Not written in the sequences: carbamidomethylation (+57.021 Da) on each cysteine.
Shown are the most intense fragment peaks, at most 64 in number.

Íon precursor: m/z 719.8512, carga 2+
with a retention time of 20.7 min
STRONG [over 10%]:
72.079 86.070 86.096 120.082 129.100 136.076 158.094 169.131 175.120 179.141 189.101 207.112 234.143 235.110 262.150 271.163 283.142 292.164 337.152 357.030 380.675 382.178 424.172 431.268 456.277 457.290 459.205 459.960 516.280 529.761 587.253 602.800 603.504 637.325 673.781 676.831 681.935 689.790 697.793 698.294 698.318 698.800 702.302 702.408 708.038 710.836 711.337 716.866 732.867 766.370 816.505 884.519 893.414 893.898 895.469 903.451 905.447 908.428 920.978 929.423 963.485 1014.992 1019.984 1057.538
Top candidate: SFFYKEVFESR
Probability: 99%
Monoisotopic mass: 1437.6929 Da | Bond coverage: 6 of 10 | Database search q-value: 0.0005 | Source protein: A-kinase anchoring protein 3 (AKAP3, A0A3Q2HIA1) | Location: 247-257 | Organism: Equus caballus | Precursor neutral mass: 1437.688 Da | Residues the ladder does not order: S1-F2, Y4-K5, V7-E9
Interpreted peaks: 175.120 [y1 +R]; 262.150 [y2 +S]; 637.325 [y5 +VFE]; 766.370 [y6 +E]; 1057.538 [y8 +YK]; 602.800 [y9++ +F]; 235.110 [b2 +SF]; 382.178 [b3 +F]; 158.094 [y1-NH3]; 207.112 [a2]; 710.836 [prec-H2O++]; 711.337 [prec-NH3++]; 72.079 [Imm-V]; 120.082 [Imm-F]; 136.076 [Imm-Y]

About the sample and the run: The analysed material came from Equus caballus. Sample details: material: spermatozoa; method: reversed-phase UHPLC, positive ESI, Q-TOF, auto MS/MS, label-free. Proteins were proteolysed with trypsin. How were the ions fragmented? By CID.